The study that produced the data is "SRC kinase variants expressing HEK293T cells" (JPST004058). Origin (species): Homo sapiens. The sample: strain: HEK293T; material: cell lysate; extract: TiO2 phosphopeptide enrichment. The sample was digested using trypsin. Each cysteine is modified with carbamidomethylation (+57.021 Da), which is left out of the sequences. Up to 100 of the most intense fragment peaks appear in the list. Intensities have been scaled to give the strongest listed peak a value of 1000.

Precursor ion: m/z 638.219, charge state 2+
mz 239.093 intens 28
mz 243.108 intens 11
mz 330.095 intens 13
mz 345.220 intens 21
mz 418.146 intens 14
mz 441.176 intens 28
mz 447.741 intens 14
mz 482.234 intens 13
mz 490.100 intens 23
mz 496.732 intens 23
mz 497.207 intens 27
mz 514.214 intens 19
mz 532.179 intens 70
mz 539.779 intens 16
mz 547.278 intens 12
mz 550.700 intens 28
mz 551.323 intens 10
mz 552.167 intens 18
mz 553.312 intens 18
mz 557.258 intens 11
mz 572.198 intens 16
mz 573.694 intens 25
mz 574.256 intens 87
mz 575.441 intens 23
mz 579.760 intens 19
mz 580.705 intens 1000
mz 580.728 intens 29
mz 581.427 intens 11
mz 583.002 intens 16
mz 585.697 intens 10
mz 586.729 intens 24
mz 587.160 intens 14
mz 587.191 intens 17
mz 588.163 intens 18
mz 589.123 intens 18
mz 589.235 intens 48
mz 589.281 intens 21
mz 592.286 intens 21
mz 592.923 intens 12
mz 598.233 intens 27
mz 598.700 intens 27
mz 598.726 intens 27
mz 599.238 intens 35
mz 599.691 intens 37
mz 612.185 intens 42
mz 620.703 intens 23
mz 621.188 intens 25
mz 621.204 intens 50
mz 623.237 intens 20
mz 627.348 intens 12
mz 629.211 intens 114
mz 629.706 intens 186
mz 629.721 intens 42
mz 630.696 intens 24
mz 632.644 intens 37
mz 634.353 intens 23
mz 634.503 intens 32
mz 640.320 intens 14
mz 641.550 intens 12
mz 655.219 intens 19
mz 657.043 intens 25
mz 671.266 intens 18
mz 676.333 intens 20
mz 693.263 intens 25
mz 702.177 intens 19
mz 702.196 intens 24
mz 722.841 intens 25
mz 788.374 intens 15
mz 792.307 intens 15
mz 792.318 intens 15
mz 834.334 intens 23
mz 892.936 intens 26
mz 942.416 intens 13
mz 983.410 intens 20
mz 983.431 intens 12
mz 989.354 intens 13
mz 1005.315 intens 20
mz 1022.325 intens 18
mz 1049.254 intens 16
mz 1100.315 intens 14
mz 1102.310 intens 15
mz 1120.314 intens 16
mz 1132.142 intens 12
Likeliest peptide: DPMY[+79.9663]DRY[+79.9663]R
How sure: probable
Modified residues: phosphorylation on Y4 and phosphorylation on Y7
Molecular formula: C48H72N14O21P2S
Calculated mass: 1274.4192 Da
Matched intensity: 51%
Bond coverage: 5 of 7
Protein: Nuclear receptor coactivator 5 (NCOA5, Q9HCD5)
Residues: 104-111
Protein's organism: Homo sapiens
Observed mass: 1274.423 Da
Residues the ladder does not order: M3-Y4, Y7-R8
Fragment annotation:
- y7^2, 580.705
- precursor-NH3^2, 629.706
- precursor-H2O^2, 629.211
- y3, 574.256
- y6^2, 532.179
- precursor-H3PO4^2, 589.235
- b5, 702.177
- y4-H2O, 671.266
- y7-NH3^2, 572.198
- b4, 587.160
- y2, 418.146